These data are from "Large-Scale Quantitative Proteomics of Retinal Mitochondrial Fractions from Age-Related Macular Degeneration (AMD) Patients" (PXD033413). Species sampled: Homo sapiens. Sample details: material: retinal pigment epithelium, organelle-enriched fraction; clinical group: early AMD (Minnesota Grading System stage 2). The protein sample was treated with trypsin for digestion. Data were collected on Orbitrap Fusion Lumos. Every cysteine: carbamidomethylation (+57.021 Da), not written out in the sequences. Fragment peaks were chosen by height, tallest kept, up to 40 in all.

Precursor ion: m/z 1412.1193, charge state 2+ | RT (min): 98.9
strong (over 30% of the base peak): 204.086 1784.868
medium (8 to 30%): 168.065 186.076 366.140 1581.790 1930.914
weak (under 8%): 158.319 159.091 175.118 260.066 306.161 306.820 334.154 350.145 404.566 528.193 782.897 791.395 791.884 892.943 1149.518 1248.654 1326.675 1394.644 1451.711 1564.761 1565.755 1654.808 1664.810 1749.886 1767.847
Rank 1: not identified